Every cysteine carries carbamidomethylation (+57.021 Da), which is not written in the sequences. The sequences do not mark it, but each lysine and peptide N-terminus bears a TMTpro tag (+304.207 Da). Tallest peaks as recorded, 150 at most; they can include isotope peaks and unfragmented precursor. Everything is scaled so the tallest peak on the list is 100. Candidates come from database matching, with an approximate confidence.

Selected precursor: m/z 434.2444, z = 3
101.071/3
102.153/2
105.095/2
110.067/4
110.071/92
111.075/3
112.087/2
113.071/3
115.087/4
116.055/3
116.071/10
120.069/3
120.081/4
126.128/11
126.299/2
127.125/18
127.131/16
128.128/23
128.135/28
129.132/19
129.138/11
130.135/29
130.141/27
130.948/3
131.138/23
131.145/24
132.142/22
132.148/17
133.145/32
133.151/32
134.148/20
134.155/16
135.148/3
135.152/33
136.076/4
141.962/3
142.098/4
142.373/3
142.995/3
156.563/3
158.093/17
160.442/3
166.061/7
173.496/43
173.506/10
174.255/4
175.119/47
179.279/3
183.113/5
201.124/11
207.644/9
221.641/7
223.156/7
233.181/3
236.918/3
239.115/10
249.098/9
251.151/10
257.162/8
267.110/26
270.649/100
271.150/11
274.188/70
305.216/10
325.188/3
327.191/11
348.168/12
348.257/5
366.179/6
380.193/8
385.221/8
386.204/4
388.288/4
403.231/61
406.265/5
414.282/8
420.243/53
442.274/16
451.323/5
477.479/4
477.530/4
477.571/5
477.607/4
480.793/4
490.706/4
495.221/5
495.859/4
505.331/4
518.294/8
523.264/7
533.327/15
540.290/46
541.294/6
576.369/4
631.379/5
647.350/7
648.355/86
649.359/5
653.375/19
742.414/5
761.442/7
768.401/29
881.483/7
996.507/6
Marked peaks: 175.12 = y1 +R, 274.19 = y2 +V, 403.23 = y3 +E, 540.29 = y4 +H, 270.65 = y4++, 653.38 = y5 +I, 327.19 = y5++, 768.40 = y6 +D, 881.48 = y7 +I, 420.24 = b1 +D, 533.33 = b2 +I, 648.36 = b3 +D, 761.44 = b4 +I, 158.09 = y1-NH3, 257.16 = y2-NH3, 385.22 = y3-H2O, 386.20 = y3-NH3, 523.26 = y4-NH3, 505.33 = a2, 223.16 = internal IH-CO, 239.12 = internal HE-CO, 249.10 = internal HE-H2O, 251.15 = internal IH, 267.11 = internal HE, 366.18 = internal DIH, 380.19 = internal IHE, 495.22 = internal DIHE, 110.07 = immonium H, 112.09 = immonium R-NH3, 305.22 = intact tag, 126.13 = reporter ion, 127.13 = reporter ion, 127.13 = reporter ion, 128.13 = reporter ion, 128.14 = reporter ion, 129.13 = reporter ion, 129.14 = reporter ion, 130.14 = reporter ion, 130.14 = reporter ion, 131.14 = reporter ion, 131.15 = reporter ion, 132.14 = reporter ion, 132.15 = reporter ion, 133.15 = reporter ion, 133.15 = reporter ion, 134.15 = reporter ion, 134.16 = reporter ion, 135.15 = reporter ion, 135.15 = reporter ion, 111.08 = immonium H iso1, 271.15 = y4++ iso1, 541.29 = y4 iso1, 649.36 = b3 iso1
ID: DIDIHEVR - 99%
Calculated mass: 1299.7108 Da
Bonds covered: 7 of 7
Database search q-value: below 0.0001
Protein: Heterogeneous nuclear ribonucleoprotein U (Hnrnpu, Q8VEK3)
Position in protein: 329-336
Protein's organism: Mus musculus
Stretches of unproven order: none

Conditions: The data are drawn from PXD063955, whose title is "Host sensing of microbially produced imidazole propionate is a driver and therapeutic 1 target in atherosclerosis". Material from Mus musculus was analysed. Protein cleavage by trypsin. Spectra from Orbitrap Fusion, fragmentation method HCD.